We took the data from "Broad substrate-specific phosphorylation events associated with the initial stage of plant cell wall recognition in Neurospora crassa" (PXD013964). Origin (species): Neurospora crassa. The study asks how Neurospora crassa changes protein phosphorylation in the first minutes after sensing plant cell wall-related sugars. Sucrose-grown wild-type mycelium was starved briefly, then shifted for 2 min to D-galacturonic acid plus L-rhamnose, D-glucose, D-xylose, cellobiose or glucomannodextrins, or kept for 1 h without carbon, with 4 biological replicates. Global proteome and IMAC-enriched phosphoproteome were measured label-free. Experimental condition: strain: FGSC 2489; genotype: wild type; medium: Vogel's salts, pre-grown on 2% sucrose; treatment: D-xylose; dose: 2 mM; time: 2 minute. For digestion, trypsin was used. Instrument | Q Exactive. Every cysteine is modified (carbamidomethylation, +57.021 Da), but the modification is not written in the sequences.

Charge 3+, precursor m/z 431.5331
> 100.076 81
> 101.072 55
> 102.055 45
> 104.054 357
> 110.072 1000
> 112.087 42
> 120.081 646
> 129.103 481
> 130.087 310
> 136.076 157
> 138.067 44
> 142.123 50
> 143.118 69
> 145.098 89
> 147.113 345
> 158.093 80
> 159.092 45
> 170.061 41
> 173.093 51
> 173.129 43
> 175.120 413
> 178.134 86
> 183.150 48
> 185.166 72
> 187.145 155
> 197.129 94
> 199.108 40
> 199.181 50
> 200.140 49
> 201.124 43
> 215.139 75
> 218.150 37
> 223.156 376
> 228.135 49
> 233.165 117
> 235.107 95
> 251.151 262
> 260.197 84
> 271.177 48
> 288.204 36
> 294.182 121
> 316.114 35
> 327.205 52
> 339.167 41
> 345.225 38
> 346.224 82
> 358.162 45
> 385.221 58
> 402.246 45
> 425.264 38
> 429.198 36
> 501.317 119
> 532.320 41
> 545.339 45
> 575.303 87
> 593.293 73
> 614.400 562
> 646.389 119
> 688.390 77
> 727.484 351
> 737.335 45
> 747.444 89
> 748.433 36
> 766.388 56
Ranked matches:
#1 MGSNHGLNGMFK (confidence 70%)
Annotation:
> 100.076 81 (n/a)
> 101.072 55 (n/a)
> 102.055 45 (n/a)
> 104.054 357 (Imm-M)
> 110.072 1000 (Imm-H)
> 112.087 42 (n/a)
> 120.081 646 (Imm-F)
> 129.103 481 (y1-H2O)
> 130.087 310 (y1-NH3)
> 136.076 157 (n/a)
> 138.067 44 (n/a)
> 142.123 50 (n/a)
> 143.118 69 (n/a)
> 145.098 89 (n/a)
> 147.113 345 (y1)
> 158.093 80 (n/a)
> 159.092 45 (n/a)
> 170.061 41 (n/a)
> 173.093 51 (n/a)
> 173.129 43 (n/a)
> 175.120 413 (n/a)
> 178.134 86 (n/a)
> 183.150 48 (n/a)
> 185.166 72 (n/a)
> 187.145 155 (n/a)
> 197.129 94 (n/a)
> 199.108 40 (n/a)
> 199.181 50 (n/a)
> 200.140 49 (n/a)
> 201.124 43 (n/a)
> 215.139 75 (n/a)
> 218.150 37 (n/a)
> 223.156 376 (n/a)
> 228.135 49 (n/a)
> 233.165 117 (n/a)
> 235.107 95 (n/a)
> 251.151 262 (n/a)
> 260.197 84 (n/a)
> 271.177 48 (n/a)
> 288.204 36 (n/a)
> 294.182 121 (y2)
> 316.114 35 (n/a)
> 327.205 52 (n/a)
> 339.167 41 (n/a)
> 345.225 38 (n/a)
> 346.224 82 (n/a)
> 358.162 45 (n/a)
> 385.221 58 (n/a)
> 402.246 45 (n/a)
> 425.264 38 (n/a)
> 429.198 36 (n/a)
> 501.317 119 (n/a)
> 532.320 41 (n/a)
> 545.339 45 (n/a)
> 575.303 87 (n/a)
> 593.293 73 (n/a)
> 614.400 562 (n/a)
> 646.389 119 (n/a)
> 688.390 77 (n/a)
> 727.484 351 (n/a)
> 737.335 45 (n/a)
> 747.444 89 (n/a)
> 748.433 36 (n/a)
> 766.388 56 (y7)